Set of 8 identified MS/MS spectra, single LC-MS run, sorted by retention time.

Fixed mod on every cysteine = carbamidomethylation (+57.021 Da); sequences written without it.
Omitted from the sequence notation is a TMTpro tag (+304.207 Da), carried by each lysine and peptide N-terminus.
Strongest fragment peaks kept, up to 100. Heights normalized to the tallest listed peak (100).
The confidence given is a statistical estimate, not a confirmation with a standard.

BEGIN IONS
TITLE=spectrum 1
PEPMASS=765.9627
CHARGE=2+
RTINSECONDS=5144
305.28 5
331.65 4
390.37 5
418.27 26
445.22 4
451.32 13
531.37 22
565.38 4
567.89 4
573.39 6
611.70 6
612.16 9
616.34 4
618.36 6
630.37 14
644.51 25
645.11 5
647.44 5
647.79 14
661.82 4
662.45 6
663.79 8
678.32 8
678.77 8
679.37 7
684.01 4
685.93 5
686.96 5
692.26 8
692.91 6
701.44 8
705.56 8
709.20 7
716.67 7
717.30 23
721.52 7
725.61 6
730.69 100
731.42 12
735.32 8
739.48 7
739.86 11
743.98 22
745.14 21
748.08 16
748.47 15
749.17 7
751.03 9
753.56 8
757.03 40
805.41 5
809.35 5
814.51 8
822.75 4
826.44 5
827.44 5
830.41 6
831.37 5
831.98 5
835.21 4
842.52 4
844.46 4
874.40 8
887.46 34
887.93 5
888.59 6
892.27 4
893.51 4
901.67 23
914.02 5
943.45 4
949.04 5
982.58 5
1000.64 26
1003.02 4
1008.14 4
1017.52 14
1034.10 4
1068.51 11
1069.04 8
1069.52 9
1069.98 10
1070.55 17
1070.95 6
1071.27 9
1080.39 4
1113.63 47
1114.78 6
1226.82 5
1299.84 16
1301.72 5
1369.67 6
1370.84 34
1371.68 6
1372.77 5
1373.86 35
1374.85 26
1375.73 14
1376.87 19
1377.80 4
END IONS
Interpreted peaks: {"630.37": "y6", "717.30": "y7 +S", "830.41": "y8 +L", "887.46": "y9 +G", "1000.64": "y10 +L", "1113.63": "y11 +L", "418.27": "b1 +I", "531.37": "b2 +L", "644.51": "b3 +L", "701.44": "b4 +G", "814.51": "b5 +L", "901.67": "b6 +S", "1299.84": "b10", "445.22": "y4-NH3", "982.58": "y10-H2O", "390.37": "a1", "757.03": "parent-H2O²⁺", "1114.78": "y11+i"}
Call: ILLGLSPATEGR
P(correct): 99%
Chemical formula: C62[13C]7H120N16[15N]2O20
Explained intensity: 30%

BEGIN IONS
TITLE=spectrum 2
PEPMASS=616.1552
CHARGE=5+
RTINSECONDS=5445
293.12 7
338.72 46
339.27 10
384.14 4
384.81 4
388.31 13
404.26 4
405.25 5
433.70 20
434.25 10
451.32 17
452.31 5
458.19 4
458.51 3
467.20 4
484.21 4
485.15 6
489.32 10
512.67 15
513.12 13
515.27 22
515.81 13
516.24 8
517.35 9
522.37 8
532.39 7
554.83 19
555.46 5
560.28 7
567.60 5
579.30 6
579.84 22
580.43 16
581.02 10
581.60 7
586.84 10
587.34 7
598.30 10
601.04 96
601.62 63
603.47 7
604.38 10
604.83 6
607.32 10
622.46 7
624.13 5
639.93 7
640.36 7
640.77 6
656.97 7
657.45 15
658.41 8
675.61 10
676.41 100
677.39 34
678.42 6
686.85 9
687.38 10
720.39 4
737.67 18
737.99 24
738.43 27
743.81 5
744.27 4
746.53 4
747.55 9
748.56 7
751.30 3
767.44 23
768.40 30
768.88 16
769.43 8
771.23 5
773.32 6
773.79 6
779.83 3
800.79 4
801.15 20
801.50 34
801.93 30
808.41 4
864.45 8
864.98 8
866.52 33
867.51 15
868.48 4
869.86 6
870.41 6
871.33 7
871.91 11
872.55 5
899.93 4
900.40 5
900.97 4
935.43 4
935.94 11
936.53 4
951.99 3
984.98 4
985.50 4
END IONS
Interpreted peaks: {"451.32": "y1 +K", "522.37": "y2 +A", "579.30": "y3 +G", "676.41": "y4 +P", "338.72": "y4²⁺", "604.38": "y6²⁺ +VK", "675.61": "y8²⁺ +AA", "767.44": "b4", "866.52": "b5 +V", "864.45": "b13²⁺", "452.31": "y1+i", "677.39": "y4+i", "867.51": "b5+i"}
Call: IYDAVYEAQEAGIAAVKPGAK
P(correct): 99%
Chemical formula: C122[13C]21H229N27[15N]6O40
Explained intensity: 25%

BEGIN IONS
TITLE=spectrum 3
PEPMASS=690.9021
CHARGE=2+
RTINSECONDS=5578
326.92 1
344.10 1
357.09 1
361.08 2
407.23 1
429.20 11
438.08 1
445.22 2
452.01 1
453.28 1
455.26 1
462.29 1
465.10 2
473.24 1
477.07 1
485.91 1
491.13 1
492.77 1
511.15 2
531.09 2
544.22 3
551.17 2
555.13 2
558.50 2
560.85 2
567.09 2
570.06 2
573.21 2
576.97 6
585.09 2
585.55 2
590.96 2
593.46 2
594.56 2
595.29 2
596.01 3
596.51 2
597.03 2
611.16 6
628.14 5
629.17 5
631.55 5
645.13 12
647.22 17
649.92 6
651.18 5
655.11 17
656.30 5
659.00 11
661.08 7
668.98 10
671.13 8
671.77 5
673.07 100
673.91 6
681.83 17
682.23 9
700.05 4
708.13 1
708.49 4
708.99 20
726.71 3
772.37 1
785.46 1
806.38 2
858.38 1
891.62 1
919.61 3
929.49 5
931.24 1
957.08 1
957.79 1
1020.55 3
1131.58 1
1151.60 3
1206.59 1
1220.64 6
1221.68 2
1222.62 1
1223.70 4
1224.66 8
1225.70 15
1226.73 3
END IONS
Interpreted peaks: {"929.49": "y8", "596.51": "b3 +FGS", "919.61": "b6 +PLL", "1020.55": "b7 +T", "445.22": "y3-NH3", "681.83": "parent-H2O²⁺"}
Call: FGSPLLTWR
P(correct): 90%
Chemical formula: C60[13C]7H102N14[15N]2O15
Explained intensity: 7%

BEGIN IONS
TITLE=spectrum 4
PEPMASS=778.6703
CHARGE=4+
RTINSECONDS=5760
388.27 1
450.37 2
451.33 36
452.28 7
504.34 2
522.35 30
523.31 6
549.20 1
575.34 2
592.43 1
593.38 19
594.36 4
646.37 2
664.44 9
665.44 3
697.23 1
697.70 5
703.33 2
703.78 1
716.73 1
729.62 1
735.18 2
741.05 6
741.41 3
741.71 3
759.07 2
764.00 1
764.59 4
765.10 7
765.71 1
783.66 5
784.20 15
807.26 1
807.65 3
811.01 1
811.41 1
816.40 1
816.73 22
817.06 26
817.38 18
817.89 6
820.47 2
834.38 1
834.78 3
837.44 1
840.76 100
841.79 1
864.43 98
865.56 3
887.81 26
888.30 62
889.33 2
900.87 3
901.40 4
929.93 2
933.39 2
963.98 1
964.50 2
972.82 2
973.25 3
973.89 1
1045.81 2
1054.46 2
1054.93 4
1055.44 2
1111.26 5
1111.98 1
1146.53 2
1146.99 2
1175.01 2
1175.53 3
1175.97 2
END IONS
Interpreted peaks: {"451.33": "y1 +K", "522.35": "y2 +A", "593.38": "y3 +A", "664.44": "y4 +A", "900.87": "b13²⁺", "973.25": "b15²⁺ +GS", "1111.26": "b17²⁺ +YL", "1175.01": "b19²⁺ +AG", "504.34": "y2-H2O", "452.28": "y1+i", "523.31": "y2+i", "594.36": "y3+i", "665.44": "y4+i"}
Call: ADNVVDLVFHEEQGSYLAGVAAAK
P(correct): 90%
Chemical formula: C127[13C]14H221N31[15N]4O43
Explained intensity: 21%

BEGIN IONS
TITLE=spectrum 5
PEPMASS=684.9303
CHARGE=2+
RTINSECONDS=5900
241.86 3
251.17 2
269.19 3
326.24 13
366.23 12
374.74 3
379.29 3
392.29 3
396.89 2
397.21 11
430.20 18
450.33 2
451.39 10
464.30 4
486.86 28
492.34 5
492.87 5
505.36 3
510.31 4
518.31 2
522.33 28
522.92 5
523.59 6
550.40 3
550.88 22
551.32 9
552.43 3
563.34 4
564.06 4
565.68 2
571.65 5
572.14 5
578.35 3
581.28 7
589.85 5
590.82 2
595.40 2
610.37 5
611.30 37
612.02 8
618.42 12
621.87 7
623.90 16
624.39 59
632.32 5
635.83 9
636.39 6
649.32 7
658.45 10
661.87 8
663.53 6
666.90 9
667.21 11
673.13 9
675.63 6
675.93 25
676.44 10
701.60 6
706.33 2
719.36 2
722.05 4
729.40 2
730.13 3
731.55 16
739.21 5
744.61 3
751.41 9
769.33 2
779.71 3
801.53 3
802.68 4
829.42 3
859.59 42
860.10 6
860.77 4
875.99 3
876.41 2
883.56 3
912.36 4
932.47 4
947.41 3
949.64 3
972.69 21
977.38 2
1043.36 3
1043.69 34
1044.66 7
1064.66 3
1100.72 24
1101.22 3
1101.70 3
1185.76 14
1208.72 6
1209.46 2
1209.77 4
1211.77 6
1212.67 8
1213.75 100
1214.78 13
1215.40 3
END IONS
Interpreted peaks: {"269.19": "y2 +LH", "326.24": "y3 +G", "397.21": "y4 +A", "510.31": "y5 +L", "751.41": "y7 +LQ", "392.29": "b1 +S", "505.36": "b2 +L", "618.42": "b3 +L", "731.55": "b4 +L", "859.59": "b5 +Q", "972.69": "b6 +L", "1043.69": "b7 +A", "1100.72": "b8 +G", "1213.75": "b9 +L", "251.17": "y2-H2O", "492.34": "y5-H2O", "1185.76": "a9", "675.93": "parent-H2O²⁺", "1044.66": "b7+i", "1214.78": "b9+i"}
Call: SLLLQLAGLH
P(correct): 99%
Chemical formula: C57[13C]7H110N14[15N]2O16
Explained intensity: 39%

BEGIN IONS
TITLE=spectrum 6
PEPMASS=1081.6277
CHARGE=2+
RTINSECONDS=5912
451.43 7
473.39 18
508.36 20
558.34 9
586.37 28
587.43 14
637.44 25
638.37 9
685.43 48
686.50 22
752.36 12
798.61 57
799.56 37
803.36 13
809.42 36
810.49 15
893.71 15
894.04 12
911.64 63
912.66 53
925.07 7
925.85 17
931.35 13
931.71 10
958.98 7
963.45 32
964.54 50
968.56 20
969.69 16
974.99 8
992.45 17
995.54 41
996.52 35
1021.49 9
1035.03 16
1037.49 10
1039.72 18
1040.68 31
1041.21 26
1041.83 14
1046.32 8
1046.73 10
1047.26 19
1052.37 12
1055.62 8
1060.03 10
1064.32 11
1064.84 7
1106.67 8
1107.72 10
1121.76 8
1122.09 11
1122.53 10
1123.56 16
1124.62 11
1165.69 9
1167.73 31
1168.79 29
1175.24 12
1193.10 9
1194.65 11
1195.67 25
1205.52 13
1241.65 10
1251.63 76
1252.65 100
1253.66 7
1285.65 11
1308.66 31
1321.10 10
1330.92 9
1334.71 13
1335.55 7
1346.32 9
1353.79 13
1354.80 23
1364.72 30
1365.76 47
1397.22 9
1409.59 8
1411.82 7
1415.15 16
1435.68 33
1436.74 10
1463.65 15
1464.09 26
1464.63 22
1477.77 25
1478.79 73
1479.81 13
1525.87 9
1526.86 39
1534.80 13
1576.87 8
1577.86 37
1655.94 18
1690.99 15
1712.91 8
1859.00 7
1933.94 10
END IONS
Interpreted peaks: {"451.43": "y1 +K", "508.36": "y2 +G", "637.44": "y3 +E", "752.36": "y4 +D", "809.42": "y5 +G", "995.54": "y6 +W", "1123.56": "y7 +Q", "1194.65": "y8 +A", "1251.63": "y9 +G", "1364.72": "y10 +L", "1477.77": "y11 +L", "1576.87": "y12 +V", "473.39": "b2 +PA", "586.37": "b3 +L", "685.43": "b4 +V", "798.61": "b5 +L", "911.64": "b6 +L", "968.56": "b7 +G", "1039.72": "b8 +A", "1167.73": "b9 +Q", "1353.79": "b10 +W", "1525.87": "b12 +GD", "1106.67": "y7-NH3", "893.71": "b6-H2O", "558.34": "a3", "587.43": "b3+i", "638.37": "y3+i", "686.50": "b4+i", "799.56": "b5+i", "810.49": "y5+i", "969.69": "b7+i", "1124.62": "y7+i", "1168.79": "b9+i"}
Call: PALVLLGAQWGDEGK
P(correct): 99%
Chemical formula: C87[13C]14H162N20[15N]4O27
Explained intensity: 39%

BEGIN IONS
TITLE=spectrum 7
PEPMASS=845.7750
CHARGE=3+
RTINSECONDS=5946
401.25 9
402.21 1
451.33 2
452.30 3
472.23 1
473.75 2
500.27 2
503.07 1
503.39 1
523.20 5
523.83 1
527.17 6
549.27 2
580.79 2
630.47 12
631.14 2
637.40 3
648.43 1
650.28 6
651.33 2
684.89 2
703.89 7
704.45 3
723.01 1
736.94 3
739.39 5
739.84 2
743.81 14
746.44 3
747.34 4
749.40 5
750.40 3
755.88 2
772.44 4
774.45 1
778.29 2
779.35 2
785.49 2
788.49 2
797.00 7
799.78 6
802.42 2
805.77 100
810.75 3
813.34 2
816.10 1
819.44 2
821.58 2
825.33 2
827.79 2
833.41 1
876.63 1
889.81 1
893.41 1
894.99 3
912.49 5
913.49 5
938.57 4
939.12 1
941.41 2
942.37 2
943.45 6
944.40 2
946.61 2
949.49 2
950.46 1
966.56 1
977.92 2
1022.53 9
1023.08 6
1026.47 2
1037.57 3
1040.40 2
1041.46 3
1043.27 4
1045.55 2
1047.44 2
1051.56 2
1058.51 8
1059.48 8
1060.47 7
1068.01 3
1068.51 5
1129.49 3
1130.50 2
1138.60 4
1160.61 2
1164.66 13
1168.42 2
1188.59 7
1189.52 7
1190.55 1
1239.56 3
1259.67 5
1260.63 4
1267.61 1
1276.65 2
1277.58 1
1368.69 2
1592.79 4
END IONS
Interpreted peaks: {"401.25": "y3 +PER", "747.34": "y6 +SCV", "943.45": "y8 +PV", "1058.51": "y9 +D", "1129.49": "y10 +A", "1276.65": "y11 +F", "1059.48": "y20²⁺", "704.45": "b5", "1045.55": "b8 +ELV", "1259.67": "b10 +DV", "630.47": "b10²⁺", "703.89": "b11²⁺ +F", "739.39": "b12²⁺ +A", "1592.79": "b13 +D", "797.00": "b13²⁺", "894.99": "b15²⁺ +PV", "938.57": "b16²⁺ +S", "1068.01": "b18²⁺ +CV", "1041.46": "y9-NH3", "402.21": "y3+i", "944.40": "y8+i", "1130.50": "y10+i", "1260.63": "b10+i", "1277.58": "y11+i"}
Call: LSAGAELVDVFADPVSCVPER
P(correct): 90%
Chemical formula: C105[13C]7H180N26[15N]2O36S
Explained intensity: 25%

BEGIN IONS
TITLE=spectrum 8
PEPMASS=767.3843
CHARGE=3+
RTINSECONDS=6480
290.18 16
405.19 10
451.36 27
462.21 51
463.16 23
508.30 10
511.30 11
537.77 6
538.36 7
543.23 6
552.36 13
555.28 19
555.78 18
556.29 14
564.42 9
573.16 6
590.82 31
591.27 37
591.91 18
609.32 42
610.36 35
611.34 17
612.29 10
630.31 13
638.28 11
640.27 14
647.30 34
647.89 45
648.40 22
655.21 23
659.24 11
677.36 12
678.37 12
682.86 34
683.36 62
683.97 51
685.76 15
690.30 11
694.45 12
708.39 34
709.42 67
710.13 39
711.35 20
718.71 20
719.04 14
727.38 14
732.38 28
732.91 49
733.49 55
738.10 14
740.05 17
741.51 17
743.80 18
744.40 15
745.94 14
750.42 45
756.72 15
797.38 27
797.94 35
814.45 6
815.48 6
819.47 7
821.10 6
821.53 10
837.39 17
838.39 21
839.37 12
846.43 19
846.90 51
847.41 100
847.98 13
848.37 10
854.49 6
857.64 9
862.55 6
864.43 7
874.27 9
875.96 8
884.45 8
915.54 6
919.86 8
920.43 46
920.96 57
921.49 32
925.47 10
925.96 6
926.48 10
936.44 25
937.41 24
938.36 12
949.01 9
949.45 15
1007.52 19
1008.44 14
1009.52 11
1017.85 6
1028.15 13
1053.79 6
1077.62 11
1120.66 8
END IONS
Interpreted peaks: {"290.18": "y2 +DR", "405.19": "y3 +D", "462.21": "y4 +G", "609.32": "y5 +F", "708.39": "y6 +V", "837.39": "y7 +E", "936.44": "y8 +V", "1007.52": "y9 +A", "1120.66": "y10 +L", "638.28": "b3 +AM[Oxidation]D", "709.42": "b4 +A", "925.47": "b6 +DT", "590.82": "b9²⁺ +LAA", "647.30": "b10²⁺ +L", "682.86": "b11²⁺ +A", "732.38": "b12²⁺ +V", "846.90": "b14²⁺ +EV", "920.43": "b15²⁺ +F", "819.47": "y7-H2O", "1008.44": "y9+i"}
Call: AM[Oxidation]DADTLAALAVEVFGDDR
P(correct): 99%
Chemical formula: C92[13C]7H159N23[15N]2O35S
Explained intensity: 27%

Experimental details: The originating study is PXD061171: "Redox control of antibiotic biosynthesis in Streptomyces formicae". The specimen is from Streptomyces formicae. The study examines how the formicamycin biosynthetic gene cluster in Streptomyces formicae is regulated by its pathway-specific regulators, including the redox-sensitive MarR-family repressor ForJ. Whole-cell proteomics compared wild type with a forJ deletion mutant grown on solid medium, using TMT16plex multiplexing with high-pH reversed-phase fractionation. The sample: material: whole-cell biomass; medium: SFM agar; time: 5 days growth. Protease: trypsin. Precursors were fragmented using CID; instrument: Orbitrap Eclipse. Low-resolution MS/MS; allow 0.5 m/z on fragment masses.